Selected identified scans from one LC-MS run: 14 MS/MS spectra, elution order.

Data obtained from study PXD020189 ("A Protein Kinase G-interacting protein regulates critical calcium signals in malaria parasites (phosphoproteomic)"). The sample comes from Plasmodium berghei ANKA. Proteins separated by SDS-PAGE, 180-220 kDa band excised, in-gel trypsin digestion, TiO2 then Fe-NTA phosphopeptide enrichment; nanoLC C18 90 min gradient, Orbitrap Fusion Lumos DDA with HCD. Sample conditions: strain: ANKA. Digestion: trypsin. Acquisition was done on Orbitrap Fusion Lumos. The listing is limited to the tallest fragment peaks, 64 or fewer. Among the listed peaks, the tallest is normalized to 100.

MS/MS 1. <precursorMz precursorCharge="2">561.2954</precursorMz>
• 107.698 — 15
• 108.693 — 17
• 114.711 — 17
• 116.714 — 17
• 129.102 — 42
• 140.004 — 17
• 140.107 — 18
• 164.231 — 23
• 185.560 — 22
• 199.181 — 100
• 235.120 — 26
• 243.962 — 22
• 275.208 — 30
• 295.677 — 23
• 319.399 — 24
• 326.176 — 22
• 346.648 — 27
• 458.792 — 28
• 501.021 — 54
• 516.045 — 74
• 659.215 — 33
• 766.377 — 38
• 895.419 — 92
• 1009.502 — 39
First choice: LLENDDFKK
Chance of being right: 90%
Matched intensity: 37%
Backbone bonds with an ion: 3 of 8
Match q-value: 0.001
Source protein: Kinesin, putative (PBANKA_1458800, A0A509AVN2)
Order not shown by the fragments: N4-F7
Marked peaks: y2 at 275.208, y6 at 766.377, y7 at 895.419, y1-H2O at 129.102, a2 at 199.181

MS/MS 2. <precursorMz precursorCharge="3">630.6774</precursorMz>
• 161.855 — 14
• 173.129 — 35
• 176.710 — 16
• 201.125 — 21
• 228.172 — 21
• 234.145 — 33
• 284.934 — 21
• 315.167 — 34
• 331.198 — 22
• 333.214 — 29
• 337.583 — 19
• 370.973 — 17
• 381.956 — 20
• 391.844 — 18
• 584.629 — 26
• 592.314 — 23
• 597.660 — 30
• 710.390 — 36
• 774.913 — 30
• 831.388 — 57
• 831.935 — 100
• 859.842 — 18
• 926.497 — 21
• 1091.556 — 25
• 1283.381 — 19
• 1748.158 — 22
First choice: VKNESLKAETQSIEVSK
Chance of being right: 90%
Matched intensity: 42%
Backbone bonds with an ion: 7 of 16
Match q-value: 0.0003
Source protein: Dynein heavy chain, putative (PBANKA_0416100, A0A509AED0)
Order not shown by the fragments: S5-K7, A8-E14, S16-K17
Marked peaks: y2 at 234.145, y3 at 333.214, y10 at 1091.556, y13++ at 710.390, y14++ at 774.913, y15++ at 831.935, y16+++ at 597.660, b2 at 228.172

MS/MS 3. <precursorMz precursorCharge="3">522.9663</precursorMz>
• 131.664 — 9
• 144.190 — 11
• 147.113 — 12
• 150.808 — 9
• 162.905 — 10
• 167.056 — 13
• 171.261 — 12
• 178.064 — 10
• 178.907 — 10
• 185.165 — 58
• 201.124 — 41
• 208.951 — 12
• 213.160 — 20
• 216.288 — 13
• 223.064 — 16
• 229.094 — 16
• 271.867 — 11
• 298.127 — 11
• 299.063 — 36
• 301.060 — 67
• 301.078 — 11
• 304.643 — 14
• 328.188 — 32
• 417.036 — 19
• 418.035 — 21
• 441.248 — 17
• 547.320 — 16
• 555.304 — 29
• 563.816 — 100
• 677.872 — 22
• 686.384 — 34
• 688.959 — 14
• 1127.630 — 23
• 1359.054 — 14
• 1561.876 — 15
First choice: LVDIPTNKPINTNK
Chance of being right: 90%
Matched intensity: 42%
Backbone bonds with an ion: 5 of 13
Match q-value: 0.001
Source protein: NOT family protein, putative (PBANKA_1025500, A0A509ANG5)
Order not shown by the fragments: L1-V2, P5-K8, P9-N13
Marked peaks: y1 at 147.113, y6 at 686.384, y10++ at 563.816, y12++ at 677.872, b2 at 213.160, b3 at 328.188, y10-NH3++ at 555.304, a2 at 185.165, int(PTNK) at 441.248

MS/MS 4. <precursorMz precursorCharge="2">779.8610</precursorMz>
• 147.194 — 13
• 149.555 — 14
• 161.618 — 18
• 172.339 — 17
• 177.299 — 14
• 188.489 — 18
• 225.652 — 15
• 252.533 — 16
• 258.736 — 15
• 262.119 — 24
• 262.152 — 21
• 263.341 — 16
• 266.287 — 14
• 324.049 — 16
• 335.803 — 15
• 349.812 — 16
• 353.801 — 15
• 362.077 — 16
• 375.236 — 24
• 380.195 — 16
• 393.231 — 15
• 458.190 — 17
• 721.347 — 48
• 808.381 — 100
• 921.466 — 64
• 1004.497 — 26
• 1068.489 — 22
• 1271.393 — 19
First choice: FNTQM[+15.9949]ISGSSDISR
Chance of being right: 99%
Matched intensity: 48%
Backbone bonds with an ion: 6 of 13
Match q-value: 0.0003
Source protein: Protein transport protein SEC31, putative (PBANKA_0311000, A0A509ACF2)
Order not shown by the fragments: F1-N2, T3-M5, G8-D11, S13-R14
Marked peaks: y2 at 262.152, y3 at 375.236, y7 at 721.347, y8 at 808.381, y9 at 921.466, b2 at 262.119, y10-CH4SO at 1004.497

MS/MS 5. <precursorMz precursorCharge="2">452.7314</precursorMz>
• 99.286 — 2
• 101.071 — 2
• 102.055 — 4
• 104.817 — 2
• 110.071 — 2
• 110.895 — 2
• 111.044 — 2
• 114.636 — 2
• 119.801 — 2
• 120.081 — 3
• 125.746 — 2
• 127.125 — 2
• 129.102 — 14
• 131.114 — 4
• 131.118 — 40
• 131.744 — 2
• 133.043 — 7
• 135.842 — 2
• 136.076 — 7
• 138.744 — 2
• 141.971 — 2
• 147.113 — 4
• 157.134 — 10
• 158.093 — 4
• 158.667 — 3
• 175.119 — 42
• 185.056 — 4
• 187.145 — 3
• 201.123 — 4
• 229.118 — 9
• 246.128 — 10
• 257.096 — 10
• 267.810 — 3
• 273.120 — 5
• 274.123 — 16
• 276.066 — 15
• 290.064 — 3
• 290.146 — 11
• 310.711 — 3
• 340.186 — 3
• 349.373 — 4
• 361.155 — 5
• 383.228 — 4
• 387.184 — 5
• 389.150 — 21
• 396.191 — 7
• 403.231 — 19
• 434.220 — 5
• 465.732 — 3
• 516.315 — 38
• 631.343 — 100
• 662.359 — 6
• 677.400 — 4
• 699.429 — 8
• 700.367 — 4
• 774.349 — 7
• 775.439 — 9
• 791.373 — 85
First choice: LC[+57.0215]DIIDR
Chance of being right: 99%
Matched intensity: 68%
Backbone bonds with an ion: 6 of 6
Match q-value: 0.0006
Source protein: glutamate synthase (NADH) (PBANKA_1009500, A0A509AMP0)
Order not shown by the fragments: none
Marked peaks: y1 at 175.119, y2 at 290.146, y3 at 403.231, y4 at 516.315, y5 at 631.343, y6 at 791.373, y6++ at 396.191, b2 at 274.123, b3 at 389.150, y1-NH3 at 158.093, y2-NH3 at 273.120, y6-NH3 at 774.349, y6-H2O++ at 387.184, a2 at 246.128, a3 at 361.155, int(DI-CO) at 201.123, int(DI) at 229.118, int(C[+57.0215]D) at 276.066, imm C(cam) at 133.043

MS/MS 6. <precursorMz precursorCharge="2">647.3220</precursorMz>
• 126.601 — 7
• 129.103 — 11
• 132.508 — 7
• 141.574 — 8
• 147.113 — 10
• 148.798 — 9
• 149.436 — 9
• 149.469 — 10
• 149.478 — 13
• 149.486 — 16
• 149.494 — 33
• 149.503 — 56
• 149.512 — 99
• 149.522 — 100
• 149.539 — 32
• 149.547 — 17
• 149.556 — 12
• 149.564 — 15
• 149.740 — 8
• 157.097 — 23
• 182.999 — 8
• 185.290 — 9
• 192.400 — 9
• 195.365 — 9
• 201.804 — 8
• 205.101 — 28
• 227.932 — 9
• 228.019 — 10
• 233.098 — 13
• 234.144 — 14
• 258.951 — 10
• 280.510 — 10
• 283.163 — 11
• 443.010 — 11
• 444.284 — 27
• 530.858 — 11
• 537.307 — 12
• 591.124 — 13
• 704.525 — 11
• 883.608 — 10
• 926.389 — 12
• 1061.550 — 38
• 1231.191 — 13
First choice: TMSTNISDPISK
Chance of being right: 90%
Matched intensity: 18%
Backbone bonds with an ion: 4 of 11
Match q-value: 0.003
Source protein: ATP-dependent 6-phosphofructokinase, putative (PBANKA_0919900, A0A509AK36)
Order not shown by the fragments: T1-M2, S3-D8, P9-I10
Marked peaks: y1 at 147.113, y2 at 234.144, y4 at 444.284, y10 at 1061.550, b2 at 233.098, y1-H2O at 129.103, a2 at 205.101

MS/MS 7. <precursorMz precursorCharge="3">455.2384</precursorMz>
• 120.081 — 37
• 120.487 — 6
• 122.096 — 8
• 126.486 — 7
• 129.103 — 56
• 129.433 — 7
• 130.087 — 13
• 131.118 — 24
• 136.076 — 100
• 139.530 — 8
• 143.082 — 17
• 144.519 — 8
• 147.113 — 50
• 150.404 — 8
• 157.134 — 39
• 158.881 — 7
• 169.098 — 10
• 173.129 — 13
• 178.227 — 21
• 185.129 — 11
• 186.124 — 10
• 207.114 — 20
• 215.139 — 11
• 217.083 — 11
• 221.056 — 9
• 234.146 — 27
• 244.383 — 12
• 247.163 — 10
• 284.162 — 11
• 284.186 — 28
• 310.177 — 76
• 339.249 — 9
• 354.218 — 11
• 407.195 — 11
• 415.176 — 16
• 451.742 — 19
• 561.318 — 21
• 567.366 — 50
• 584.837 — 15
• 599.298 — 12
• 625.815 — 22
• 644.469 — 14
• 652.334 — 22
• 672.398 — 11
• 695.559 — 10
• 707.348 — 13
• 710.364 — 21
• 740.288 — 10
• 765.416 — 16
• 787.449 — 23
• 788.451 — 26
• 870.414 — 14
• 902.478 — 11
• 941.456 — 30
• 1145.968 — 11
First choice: LAYNHLNIDYK
Chance of being right: 99%
Matched intensity: 43%
Backbone bonds with an ion: 7 of 10
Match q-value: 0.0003
Source protein: Heat shock protein 110, putative (PBANKA_1357200, A0A509APN5)
Order not shown by the fragments: Y3-N4, N7-D9
Marked peaks: y1 at 147.113, y2 at 310.177, y5 at 652.334, y6 at 765.416, y7 at 902.478, y7++ at 451.742, y10++ at 625.815, b2 at 185.129, b5 at 599.298, y1-H2O at 129.103, y1-NH3 at 130.087, y3-H2O at 407.195, a2 at 157.134, int(YNH) at 415.176, imm Y at 136.076

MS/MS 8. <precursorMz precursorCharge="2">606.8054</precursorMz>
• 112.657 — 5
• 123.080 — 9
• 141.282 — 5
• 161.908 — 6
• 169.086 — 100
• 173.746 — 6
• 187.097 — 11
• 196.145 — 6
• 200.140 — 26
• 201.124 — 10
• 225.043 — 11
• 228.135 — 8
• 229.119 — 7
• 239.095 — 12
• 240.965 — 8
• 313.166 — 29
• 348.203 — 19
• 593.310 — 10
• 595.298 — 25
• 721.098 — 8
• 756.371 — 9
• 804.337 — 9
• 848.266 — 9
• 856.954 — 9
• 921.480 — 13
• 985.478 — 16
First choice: NITQYLTM[+15.9949]GR
Chance of being right: 90%
Matched intensity: 21%
Backbone bonds with an ion: 3 of 9
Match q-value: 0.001
Source protein: ATP-dependent RNA helicase, putative (PBANKA_0100900, A0A509ADB0)
Order not shown by the fragments: N1-I2, T3-Q4, L6-R10
Marked peaks: y5 at 593.310, y6 at 756.371, y8 at 985.478, b2 at 228.135, y8-CH4SO at 921.480, a2 at 200.140

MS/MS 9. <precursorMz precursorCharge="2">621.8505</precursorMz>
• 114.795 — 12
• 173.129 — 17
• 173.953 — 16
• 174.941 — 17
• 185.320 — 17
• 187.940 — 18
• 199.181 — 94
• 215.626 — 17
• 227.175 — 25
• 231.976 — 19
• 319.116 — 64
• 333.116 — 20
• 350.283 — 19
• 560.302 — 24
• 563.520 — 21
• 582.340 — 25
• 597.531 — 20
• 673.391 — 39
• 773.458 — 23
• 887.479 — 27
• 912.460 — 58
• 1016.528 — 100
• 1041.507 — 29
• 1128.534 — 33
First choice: LIEDVIAENVK
Chance of being right: 90%
Matched intensity: 41%
Backbone bonds with an ion: 4 of 10
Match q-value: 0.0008
Source protein: DNA repair and recombination protein RAD54, putative (PBANKA_1226800, A0A509ANP1)
Order not shown by the fragments: D4-V5, A7-K11
Marked peaks: y5 at 560.302, y6 at 673.391, y8 at 887.479, y9 at 1016.528, b2 at 227.175, a2 at 199.181

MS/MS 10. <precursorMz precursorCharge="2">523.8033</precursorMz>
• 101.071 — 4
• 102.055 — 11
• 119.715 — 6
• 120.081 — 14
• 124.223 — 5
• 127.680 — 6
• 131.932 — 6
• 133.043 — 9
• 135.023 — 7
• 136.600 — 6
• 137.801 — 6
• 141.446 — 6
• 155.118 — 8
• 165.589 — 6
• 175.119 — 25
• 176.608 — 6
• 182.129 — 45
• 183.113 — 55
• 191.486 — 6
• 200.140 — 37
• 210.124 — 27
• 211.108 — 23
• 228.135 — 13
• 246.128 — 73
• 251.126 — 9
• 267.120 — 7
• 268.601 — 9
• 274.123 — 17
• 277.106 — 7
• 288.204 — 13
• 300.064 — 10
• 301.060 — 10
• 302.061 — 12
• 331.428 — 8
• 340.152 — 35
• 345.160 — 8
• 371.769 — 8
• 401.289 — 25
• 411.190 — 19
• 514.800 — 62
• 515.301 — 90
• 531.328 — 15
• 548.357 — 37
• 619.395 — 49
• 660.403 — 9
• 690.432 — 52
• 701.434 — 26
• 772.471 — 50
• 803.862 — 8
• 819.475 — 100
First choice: QVEAAFLIR
Chance of being right: 99%
Matched intensity: 51%
Backbone bonds with an ion: 7 of 8
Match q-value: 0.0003
Source protein: Lysine decarboxylase, putative (PBANKA_1003400, A0A509AMV6)
Order not shown by the fragments: Q1-V2
Marked peaks: y1 at 175.119, y2 at 288.204, y3 at 401.289, y4 at 548.357, y5 at 619.395, y6 at 690.432, y7 at 819.475, b2 at 228.135, y4-NH3 at 531.328, b2-H2O at 210.124, b2-NH3 at 211.108, b3-NH3 at 340.152, b4-NH3 at 411.190, a1 at 101.071, a2 at 200.140, p-H2O++ at 514.800, imm E at 102.055, imm F at 120.081

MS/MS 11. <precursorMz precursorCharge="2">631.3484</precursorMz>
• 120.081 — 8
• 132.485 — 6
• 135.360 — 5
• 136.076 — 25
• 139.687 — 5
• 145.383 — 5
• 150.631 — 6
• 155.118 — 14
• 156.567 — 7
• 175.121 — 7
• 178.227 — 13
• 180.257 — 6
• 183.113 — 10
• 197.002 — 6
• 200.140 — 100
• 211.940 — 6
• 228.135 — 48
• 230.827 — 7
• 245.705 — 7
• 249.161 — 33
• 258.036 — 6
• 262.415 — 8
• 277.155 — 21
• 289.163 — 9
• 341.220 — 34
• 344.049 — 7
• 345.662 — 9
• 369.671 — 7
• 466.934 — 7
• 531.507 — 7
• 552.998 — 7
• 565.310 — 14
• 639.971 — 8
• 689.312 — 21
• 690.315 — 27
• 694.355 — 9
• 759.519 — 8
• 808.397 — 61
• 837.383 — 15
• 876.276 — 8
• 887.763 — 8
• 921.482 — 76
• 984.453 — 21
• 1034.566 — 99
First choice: NILLNEYINR
Chance of being right: 99%
Matched intensity: 65%
Backbone bonds with an ion: 7 of 9
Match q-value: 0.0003
Source protein: Spindle pole body protein, putative (PBANKA_0402100, A0A509ADS7)
Order not shown by the fragments: N1-I2, Y7-I8
Marked peaks: y1 at 175.121, y2 at 289.163, y4 at 565.310, y5 at 694.355, y6 at 808.397, y7 at 921.482, y8 at 1034.566, b2 at 228.135, b3 at 341.220, a2 at 200.140, int(YI-CO) at 249.161, int(YI) at 277.155, imm Y at 136.076

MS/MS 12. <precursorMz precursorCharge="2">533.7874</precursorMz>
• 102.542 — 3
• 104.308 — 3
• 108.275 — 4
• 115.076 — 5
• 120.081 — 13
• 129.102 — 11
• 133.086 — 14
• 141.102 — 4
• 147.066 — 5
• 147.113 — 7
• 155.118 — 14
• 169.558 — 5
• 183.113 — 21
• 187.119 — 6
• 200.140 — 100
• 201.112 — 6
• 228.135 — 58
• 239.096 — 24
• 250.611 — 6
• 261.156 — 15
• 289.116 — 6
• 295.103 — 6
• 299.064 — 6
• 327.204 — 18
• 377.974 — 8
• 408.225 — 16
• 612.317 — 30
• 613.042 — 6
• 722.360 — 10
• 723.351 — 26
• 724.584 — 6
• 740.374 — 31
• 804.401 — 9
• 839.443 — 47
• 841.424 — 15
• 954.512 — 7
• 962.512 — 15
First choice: NLVQGFFNK
Chance of being right: 99%
Matched intensity: 64%
Backbone bonds with an ion: 6 of 8
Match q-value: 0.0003
Source protein: Dynein beta chain, putative (PBANKA_1329200, A0A509ANT6)
Order not shown by the fragments: N1-L2, G5-F6
Marked peaks: y1 at 147.113, y2 at 261.156, y3 at 408.225, y5 at 612.317, y6 at 740.374, y7 at 839.443, b2 at 228.135, b3 at 327.204, y1-H2O at 129.102, y6-NH3 at 723.351, a2 at 200.140, imm F at 120.081

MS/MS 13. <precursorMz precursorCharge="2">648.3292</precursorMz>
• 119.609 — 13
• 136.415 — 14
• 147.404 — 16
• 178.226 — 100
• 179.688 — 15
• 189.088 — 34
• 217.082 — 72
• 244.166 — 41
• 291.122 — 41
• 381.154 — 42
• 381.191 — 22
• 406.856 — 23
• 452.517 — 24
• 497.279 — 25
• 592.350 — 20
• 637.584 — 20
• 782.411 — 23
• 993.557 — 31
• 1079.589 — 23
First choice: SESPIIDFYPK
Chance of being right: 90%
Matched intensity: 32%
Backbone bonds with an ion: 3 of 10
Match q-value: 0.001
Source protein: Exoribonuclease, putative (PBANKA_0810600, A0A509ANH7)
Order not shown by the fragments: S1-E2, S3-I5, I6-Y9, P10-K11
Marked peaks: y2 at 244.166, y6 at 782.411, y9 at 1079.589, b2 at 217.082, a2 at 189.088

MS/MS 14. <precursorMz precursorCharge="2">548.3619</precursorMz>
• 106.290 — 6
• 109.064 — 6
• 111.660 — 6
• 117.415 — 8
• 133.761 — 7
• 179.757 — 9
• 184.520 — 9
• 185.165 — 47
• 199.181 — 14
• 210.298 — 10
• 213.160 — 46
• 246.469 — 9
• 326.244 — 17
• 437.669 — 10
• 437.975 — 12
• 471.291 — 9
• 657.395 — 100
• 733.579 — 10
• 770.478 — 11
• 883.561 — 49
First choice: LVIIPINSVK
Chance of being right: 90%
Matched intensity: 69%
Backbone bonds with an ion: 3 of 9
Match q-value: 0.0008
Source protein: Suppressor of forked domain-containing protein (PBANKA_1241300, A0A509AV82)
Order not shown by the fragments: L1-V2, P5-K10
Marked peaks: y6 at 657.395, y7 at 770.478, y8 at 883.561, b2 at 213.160, b3 at 326.244, a2 at 185.165